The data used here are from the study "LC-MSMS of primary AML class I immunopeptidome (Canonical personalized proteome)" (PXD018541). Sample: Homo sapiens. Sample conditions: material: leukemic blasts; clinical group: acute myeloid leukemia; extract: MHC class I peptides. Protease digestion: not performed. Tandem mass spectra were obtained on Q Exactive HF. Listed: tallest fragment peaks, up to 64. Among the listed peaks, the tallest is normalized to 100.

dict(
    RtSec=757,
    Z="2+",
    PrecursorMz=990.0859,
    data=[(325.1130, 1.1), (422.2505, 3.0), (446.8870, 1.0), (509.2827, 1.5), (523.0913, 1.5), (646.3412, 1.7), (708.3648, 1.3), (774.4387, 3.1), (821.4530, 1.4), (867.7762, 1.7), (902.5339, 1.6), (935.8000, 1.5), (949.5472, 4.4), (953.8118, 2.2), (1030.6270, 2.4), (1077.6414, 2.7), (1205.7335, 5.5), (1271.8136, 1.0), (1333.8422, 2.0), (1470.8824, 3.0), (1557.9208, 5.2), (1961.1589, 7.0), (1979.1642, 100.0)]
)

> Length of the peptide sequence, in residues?
Peptide length = 17 residues.

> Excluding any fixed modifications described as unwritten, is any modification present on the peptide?
None to report.

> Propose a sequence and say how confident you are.
KGVHSHKKKKIRTSPTF (high)

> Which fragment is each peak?
| m/z | ion |
|---|---|
| 708.36 | y6+ |
| 821.45 | y7+ |
| 949.55 | y8+ |
| 1077.64 | y9+ |
| 1205.73 | y10+ |
| 1333.84 | y11+ |
| 1470.88 | y12+ |
| 1557.92 | y13+ |
| 422.25 | b4+ |
| 509.28 | b5+ |
| 646.34 | b6+ |
| 774.44 | b7+ |
| 902.53 | b8+ |
| 1030.63 | b9+ |
| 1271.81 | b11+ |
| 1979.16 | prec+ |